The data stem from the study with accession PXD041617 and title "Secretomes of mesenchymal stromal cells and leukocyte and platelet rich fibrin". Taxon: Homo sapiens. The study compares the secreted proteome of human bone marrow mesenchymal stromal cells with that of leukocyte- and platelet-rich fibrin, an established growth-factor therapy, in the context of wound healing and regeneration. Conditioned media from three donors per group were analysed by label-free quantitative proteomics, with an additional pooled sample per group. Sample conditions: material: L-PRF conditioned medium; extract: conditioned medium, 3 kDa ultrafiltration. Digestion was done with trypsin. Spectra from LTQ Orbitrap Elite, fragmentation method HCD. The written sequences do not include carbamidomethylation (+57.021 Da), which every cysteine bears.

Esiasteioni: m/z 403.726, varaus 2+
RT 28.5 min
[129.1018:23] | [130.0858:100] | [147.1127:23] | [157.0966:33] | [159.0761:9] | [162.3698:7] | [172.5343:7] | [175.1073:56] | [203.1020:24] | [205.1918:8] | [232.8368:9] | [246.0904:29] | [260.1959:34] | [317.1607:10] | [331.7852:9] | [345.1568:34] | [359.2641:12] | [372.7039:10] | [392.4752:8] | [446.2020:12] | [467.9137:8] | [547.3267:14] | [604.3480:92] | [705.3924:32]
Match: TTGGMVLK
ID confidence: high
Other contenders: nothing close
Chemical formula: C34H63N9O11S
Intensity explained: 80%
Source protein: Complement C1q subcomponent subunit B (C1QB, P02746)
Taxon: Homo sapiens
Precursor neutral mass: 805.437 Da
Termini: one end was not made by the enzyme
Fragment ions:
ion	m/z
y1-H2O	129.1018
y1-NH3	130.0858
y1	147.1127
internal-TG	159.0761
a2	175.1073
b2	203.1020
internal-GGM	246.0904
y2	260.1959
internal-GGMV	345.1568
y3	359.2641
y5	547.3267
y6	604.3480
y7	705.3924